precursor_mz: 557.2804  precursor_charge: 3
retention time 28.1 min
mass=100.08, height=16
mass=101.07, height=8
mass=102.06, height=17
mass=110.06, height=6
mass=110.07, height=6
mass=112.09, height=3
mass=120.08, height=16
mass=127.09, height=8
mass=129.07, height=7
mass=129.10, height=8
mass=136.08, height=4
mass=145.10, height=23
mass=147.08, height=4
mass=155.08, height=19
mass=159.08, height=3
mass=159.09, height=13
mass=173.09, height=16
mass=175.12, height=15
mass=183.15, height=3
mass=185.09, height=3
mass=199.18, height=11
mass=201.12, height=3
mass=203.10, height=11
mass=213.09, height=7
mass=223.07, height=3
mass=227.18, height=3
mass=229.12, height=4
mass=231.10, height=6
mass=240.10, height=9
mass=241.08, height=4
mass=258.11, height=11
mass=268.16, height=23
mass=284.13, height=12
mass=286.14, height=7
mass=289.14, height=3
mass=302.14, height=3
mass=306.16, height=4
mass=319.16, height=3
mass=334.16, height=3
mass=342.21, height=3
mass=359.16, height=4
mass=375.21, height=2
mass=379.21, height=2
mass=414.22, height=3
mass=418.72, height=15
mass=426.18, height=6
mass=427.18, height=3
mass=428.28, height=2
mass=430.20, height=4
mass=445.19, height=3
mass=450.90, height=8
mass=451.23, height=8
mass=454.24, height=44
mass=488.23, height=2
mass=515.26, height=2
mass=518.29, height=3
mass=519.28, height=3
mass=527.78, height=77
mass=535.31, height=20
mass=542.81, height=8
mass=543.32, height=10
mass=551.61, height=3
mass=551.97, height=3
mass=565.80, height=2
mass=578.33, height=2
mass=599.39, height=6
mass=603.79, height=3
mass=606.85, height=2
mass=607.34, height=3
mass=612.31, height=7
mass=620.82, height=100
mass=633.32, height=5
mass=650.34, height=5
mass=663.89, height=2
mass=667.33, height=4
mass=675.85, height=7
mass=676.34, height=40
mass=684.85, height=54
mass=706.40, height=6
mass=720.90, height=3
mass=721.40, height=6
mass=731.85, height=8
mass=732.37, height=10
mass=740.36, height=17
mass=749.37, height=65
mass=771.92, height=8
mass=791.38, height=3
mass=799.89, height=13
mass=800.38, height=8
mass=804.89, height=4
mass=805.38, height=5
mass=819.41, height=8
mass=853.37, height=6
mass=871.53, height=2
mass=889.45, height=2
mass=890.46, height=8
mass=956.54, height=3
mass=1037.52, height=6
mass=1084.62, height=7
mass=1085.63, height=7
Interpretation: ATEQWFASVDGFRR, probability 99%
Mods: none
Calculated mass: 1668.8009 Da
Cleavages seen: 11 of 13
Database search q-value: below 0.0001
Organism: Acididesulfobacillus acetoxydans
Precursor neutral mass: 1668.819 Da
Order not fixed by the main ion series: G11-R13
Assignments:
620.82  y(10)^2
527.78  y(9)^2
749.37  y(12)^2
684.85  y(11)^2
454.24  y(8)^2
676.34  y(11)-17^2
145.10  a(2)
268.16  y(4)^2
535.31  y(4)
155.08  b(2)-18
740.36  y(12)-18^2
102.06  E immonium
120.08  F immonium
173.09  b(2)
418.72  y(7)^2
175.12  y(1)
159.09  W immonium
799.89  y(13)^2
284.13  b(3)-18
203.10  internal TE-28
258.11  internal EQ
240.10  internal EQ-18
101.07  Q immonium
890.46  y(8)-17
819.41  y(7)-17
213.09  internal TE-18
612.31  y(10)-17^2
675.85  y(11)-18^2
231.10  internal TE
1037.52  y(9)-17
633.32  y(5)-17
650.34  y(5)
359.16  internal TEQ
430.20  b(4)
306.16  internal WF-28
302.14  b(3)
159.08  internal AS
334.16  internal WF
518.29  y(4)-17
112.09  R-17 immonium
791.38  y(13)-17^2
375.21  y(6)^2

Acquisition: The biological source of the sample is Acididesulfobacillus acetoxydans. Conditions of this sample: strain: DSM 29876; material: cells; medium: anoxic basal medium with glycerol and yeast extract; time: mid-exponential phase; treatment: nitrate as electron acceptor (20 mM nitrate). The enzyme used for digestion was trypsin. Mass spectrometer: Orbitrap Exploris 480. Fragmentation method: HCD.